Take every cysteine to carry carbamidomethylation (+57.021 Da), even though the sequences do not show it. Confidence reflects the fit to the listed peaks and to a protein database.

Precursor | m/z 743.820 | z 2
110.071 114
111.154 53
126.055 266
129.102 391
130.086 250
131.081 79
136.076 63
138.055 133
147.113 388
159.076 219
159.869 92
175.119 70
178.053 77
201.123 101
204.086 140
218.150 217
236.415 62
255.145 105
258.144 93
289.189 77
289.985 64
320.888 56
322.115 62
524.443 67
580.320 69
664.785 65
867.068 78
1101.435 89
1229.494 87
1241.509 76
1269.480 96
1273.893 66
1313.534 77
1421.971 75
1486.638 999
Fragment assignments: y1 (147.113); y2 (218.150); y3 (289.189); y11 (1229.494); y12++ (664.785); b2 (159.076); b3 (258.144); b12 (1269.480); y1-H2O (129.102); y1-NH3 (130.086); y2-NH3 (201.123); a2 (131.081); p (1486.638)
Assignment: SAVEEMEAEEAAAK + a sodium ion in place of a proton (+21.982 Da) (site open)
Probability correct: 0.40
Precursor neutral mass: 1485.625 Da

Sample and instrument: Sample species: Homo sapiens. The sample: material: cerebrospinal fluid. The proteins had been digested by trypsin. MS instrument: Q Exactive. The peak lists were processed by MaxQuant, which moves fragments of known charge to their 1+ m/z.